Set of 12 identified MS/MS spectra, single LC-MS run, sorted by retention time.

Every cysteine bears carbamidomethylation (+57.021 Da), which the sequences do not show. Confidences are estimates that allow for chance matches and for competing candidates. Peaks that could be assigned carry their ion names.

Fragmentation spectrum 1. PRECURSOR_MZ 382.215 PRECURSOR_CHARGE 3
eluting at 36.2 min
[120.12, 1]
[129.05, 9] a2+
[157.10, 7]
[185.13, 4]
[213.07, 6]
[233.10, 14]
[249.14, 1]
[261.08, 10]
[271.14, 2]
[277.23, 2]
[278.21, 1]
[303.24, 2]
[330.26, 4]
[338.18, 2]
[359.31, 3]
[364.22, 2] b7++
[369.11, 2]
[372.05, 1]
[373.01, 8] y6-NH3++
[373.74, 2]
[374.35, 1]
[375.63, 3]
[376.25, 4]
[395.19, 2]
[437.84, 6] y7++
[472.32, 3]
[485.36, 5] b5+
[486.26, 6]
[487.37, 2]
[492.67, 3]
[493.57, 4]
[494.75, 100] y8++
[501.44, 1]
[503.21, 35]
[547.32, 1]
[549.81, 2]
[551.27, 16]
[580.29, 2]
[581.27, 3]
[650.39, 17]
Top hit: GVNITIEDKR (confidence 98%)
Modifications: none
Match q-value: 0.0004
Organism: Bacillus subtilis
Measured neutral mass: 1143.623 Da

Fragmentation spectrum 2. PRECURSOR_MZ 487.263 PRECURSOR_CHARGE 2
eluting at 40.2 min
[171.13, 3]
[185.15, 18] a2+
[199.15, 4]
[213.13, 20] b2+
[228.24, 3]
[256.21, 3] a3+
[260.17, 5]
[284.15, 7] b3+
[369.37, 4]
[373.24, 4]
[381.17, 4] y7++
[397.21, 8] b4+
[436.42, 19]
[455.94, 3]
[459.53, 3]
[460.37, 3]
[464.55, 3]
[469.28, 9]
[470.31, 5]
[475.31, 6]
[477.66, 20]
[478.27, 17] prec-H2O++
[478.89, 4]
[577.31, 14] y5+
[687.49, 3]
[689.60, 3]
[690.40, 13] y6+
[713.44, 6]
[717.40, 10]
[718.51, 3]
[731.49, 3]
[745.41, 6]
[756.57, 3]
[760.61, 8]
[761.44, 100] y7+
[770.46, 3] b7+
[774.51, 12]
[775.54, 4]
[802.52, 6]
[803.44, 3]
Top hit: LVAIEEDGK (confidence 95%)
Modifications: none
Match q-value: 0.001
Organism: Bacillus subtilis
Measured neutral mass: 972.511 Da

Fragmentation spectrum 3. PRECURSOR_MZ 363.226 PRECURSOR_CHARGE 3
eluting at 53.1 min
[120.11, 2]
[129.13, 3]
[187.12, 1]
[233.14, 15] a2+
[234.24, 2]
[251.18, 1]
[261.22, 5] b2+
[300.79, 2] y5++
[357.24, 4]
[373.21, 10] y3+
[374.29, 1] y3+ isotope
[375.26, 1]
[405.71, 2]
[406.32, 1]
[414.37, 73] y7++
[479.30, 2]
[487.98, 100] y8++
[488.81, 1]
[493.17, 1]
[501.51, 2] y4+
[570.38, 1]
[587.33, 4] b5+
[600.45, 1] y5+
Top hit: LFNLVKPTR (confidence 99%)
Modifications: none
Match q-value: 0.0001
Organism: Bacillus subtilis
Measured neutral mass: 1086.656 Da

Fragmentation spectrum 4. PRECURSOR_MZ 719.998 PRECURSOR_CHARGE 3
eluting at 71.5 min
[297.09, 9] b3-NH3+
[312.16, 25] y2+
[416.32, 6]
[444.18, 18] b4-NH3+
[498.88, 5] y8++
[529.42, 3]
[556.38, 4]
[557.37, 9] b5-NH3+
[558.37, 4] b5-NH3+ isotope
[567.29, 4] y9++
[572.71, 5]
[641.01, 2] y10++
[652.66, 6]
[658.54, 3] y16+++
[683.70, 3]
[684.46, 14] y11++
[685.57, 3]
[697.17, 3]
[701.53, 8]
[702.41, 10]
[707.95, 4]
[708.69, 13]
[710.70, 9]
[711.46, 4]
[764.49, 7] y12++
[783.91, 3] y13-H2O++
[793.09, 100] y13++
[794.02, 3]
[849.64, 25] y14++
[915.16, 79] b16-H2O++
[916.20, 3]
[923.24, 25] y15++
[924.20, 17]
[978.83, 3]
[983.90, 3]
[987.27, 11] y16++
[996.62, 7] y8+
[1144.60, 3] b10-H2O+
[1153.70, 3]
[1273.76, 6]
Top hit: QGQFLGCSFHPELTEDHR (confidence 99%)
Modifications: only the fixed ones
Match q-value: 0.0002
Organism: Bacillus subtilis
Measured neutral mass: 2156.972 Da

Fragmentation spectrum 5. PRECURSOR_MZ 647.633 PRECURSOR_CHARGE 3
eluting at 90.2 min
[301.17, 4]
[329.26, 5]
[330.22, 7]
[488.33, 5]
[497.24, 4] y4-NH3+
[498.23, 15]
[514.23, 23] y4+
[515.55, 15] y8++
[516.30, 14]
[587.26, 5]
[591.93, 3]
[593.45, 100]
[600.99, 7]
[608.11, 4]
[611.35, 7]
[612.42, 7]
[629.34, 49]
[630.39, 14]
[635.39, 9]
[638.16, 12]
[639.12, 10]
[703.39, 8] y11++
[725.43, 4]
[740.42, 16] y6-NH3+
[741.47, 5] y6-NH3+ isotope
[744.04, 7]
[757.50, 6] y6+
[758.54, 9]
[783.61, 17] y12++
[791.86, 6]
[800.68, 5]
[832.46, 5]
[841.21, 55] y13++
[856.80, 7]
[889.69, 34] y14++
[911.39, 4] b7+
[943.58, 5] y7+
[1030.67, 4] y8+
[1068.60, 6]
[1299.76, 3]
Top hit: YPDCEFVSWDKPIER (confidence 98%)
Modifications: only the fixed ones
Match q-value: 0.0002
Organism: Bacillus subtilis
Measured neutral mass: 1939.877 Da

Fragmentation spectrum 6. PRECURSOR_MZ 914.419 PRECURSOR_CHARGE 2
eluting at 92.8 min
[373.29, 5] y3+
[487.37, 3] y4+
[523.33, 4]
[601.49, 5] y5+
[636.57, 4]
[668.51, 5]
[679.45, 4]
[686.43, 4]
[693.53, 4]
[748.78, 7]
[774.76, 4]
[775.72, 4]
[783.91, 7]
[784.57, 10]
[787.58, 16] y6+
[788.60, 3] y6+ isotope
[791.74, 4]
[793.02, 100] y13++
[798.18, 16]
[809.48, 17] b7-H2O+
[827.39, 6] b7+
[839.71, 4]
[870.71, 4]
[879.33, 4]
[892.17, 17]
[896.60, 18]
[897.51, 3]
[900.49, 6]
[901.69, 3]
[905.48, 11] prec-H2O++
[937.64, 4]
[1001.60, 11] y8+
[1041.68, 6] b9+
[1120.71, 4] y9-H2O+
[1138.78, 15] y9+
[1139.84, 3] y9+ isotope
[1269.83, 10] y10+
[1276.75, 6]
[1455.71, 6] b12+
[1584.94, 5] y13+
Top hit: GWPSMMHTIWNNPEK (confidence 99%)
Modifications: none
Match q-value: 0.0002
Organism: Bacillus subtilis
Measured neutral mass: 1826.823 Da

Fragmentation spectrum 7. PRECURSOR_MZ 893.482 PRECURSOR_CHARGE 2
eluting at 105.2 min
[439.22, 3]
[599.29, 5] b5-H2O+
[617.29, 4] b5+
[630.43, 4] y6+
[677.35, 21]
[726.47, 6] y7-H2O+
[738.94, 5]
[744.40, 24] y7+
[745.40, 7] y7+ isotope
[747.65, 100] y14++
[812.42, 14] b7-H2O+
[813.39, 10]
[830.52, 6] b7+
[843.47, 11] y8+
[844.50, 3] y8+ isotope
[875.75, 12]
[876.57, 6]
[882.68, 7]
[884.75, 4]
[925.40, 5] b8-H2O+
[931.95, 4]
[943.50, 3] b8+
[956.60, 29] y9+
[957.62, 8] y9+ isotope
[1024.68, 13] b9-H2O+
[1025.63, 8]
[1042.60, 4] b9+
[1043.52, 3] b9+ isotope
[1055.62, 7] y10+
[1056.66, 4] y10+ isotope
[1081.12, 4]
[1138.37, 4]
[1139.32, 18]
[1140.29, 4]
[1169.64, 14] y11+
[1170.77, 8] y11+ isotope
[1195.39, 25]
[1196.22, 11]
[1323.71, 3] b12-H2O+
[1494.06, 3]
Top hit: EYPNLNVLVNNAGIQK (confidence 90%)
Modifications: none
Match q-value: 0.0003
Organism: Bacillus subtilis
Measured neutral mass: 1784.949 Da

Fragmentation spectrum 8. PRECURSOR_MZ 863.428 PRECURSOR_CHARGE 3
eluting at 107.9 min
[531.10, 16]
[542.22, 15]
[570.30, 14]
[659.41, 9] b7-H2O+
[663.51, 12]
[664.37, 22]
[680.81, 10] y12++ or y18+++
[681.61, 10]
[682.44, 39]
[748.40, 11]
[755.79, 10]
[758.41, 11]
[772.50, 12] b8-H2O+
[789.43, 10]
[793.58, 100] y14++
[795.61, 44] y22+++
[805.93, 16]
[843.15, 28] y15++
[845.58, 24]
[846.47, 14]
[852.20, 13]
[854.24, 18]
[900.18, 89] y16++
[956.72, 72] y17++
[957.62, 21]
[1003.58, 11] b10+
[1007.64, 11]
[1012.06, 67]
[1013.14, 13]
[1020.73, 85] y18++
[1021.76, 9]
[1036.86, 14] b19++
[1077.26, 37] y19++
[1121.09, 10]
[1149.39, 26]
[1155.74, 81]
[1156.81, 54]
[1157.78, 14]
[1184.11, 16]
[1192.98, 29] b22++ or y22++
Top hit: GFSGSLQLNVPEESVFHNEELAGK (confidence 90%)
Modifications: none
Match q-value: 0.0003
Organism: Bacillus subtilis
Measured neutral mass: 2587.262 Da

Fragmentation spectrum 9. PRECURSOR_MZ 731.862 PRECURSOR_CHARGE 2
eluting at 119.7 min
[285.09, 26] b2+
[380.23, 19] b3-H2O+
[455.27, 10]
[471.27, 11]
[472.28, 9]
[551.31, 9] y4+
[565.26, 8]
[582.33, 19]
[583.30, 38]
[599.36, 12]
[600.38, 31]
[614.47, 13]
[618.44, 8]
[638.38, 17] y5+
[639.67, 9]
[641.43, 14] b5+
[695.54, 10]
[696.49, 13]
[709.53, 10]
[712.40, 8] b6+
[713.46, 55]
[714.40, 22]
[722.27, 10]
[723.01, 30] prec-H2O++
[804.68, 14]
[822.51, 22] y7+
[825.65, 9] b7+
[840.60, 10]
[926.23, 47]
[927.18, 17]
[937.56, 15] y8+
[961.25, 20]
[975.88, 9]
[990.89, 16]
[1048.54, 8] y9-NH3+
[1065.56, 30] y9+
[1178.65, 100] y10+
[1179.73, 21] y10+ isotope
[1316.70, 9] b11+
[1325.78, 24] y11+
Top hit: HFIQDALSSWMK (confidence 99%)
Modifications: none
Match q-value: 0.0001
Organism: Bacillus subtilis
Measured neutral mass: 1461.709 Da

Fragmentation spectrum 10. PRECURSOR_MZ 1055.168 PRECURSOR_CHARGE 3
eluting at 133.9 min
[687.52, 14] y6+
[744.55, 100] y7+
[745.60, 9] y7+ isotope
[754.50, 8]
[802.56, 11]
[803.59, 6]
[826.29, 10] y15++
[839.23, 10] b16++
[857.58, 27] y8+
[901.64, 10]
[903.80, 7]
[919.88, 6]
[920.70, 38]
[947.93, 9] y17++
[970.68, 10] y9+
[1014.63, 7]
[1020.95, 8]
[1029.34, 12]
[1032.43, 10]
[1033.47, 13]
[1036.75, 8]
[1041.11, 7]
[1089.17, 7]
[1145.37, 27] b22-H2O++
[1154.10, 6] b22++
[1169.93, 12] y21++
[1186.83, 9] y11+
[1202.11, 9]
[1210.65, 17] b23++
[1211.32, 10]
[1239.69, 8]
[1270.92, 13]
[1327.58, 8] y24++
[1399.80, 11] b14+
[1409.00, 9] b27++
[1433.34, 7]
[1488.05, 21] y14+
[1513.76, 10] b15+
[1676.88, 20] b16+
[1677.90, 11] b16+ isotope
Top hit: GIPGGQMANTEDVENYPGFESILGPELSNK (confidence 90%)
Modifications: none
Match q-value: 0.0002
Organism: Bacillus subtilis
Measured neutral mass: 3162.482 Da

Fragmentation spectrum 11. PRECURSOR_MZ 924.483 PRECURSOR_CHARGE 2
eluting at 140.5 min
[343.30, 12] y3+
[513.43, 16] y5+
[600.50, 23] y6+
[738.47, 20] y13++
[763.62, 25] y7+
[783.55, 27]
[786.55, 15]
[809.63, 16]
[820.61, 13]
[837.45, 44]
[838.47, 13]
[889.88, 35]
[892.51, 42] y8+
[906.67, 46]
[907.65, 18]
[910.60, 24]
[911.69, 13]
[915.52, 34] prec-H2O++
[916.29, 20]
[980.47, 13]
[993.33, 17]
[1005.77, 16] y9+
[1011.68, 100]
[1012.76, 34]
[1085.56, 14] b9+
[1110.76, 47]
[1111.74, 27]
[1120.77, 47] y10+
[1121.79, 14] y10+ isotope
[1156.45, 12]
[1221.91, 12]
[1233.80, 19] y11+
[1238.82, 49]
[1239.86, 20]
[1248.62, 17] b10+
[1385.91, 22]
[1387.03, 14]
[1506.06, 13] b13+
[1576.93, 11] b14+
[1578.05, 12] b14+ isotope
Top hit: QMLELLDIEYSGLAPR (confidence 99%)
Modifications: none
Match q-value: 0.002
Organism: Bacillus subtilis
Measured neutral mass: 1846.951 Da

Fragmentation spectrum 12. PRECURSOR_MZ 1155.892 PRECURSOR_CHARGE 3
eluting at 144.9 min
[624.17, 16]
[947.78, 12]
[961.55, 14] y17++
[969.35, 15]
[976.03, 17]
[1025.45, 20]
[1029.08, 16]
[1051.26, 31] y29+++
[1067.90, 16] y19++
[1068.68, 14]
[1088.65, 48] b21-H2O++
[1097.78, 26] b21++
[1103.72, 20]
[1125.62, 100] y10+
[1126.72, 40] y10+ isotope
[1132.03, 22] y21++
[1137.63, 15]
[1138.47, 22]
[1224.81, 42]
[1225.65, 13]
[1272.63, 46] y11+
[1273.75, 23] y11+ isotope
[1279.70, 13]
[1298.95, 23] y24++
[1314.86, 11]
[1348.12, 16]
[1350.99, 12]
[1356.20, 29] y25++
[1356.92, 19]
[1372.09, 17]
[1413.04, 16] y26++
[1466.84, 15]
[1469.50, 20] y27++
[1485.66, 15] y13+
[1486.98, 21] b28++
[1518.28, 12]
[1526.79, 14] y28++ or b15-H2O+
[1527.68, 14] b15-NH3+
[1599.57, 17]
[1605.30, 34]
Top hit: EQGVDLIDCSSGALVHADINVFPGYQVSFAEK (confidence 90%)
Modifications: only the fixed ones
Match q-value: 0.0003
Organism: Bacillus subtilis
Measured neutral mass: 3464.654 Da

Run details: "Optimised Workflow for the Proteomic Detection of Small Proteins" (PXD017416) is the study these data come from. Source organism: Bacillus subtilis subsp. subtilis str. 168. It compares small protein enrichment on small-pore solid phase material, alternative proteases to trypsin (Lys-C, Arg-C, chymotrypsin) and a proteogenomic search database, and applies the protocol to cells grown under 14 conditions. enzyme=trypsin. Frag. method: CID. The fragment scans are low resolution (about ±0.5 m/z).